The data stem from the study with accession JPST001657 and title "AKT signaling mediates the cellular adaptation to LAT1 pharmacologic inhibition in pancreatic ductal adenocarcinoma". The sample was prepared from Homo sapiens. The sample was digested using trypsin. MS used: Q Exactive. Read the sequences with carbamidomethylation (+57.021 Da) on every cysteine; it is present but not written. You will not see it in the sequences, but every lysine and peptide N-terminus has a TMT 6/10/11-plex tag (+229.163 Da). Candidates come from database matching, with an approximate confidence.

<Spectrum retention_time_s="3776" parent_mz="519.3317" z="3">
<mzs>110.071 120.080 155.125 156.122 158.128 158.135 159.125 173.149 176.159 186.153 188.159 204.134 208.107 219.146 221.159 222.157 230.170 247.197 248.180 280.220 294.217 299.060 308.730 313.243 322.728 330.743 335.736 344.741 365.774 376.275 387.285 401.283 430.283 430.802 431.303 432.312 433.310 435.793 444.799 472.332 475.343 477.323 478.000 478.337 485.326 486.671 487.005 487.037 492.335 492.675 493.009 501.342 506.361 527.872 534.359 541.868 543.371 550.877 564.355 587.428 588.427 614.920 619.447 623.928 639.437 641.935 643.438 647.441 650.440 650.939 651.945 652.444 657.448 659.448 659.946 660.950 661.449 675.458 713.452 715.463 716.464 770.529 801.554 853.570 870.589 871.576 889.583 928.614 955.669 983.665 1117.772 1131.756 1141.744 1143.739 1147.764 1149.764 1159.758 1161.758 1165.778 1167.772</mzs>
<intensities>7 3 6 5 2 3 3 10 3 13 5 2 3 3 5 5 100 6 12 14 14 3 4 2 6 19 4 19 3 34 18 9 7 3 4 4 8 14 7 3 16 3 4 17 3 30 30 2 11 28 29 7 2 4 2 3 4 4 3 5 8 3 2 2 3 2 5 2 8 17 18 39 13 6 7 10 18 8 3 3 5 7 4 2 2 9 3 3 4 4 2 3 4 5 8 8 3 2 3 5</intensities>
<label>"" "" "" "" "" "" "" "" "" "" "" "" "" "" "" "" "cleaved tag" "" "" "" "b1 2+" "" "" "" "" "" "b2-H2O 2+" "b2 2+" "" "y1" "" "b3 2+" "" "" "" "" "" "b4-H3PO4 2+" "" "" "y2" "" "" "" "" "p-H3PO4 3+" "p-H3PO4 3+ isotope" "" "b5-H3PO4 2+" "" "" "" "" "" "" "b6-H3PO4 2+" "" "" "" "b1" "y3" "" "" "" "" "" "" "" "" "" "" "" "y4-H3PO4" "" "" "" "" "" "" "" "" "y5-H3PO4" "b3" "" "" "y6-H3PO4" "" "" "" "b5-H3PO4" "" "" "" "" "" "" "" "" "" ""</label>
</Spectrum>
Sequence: KTLS(+79.97)LVK
Posterior probability: 99%
Modified residues: phosphorylation on S4 | From protein: Endoplasmic reticulum-Golgi intermediate compartment protein 2 (ERGIC2, Q96RQ1) | Residues whose order the peaks leave open: none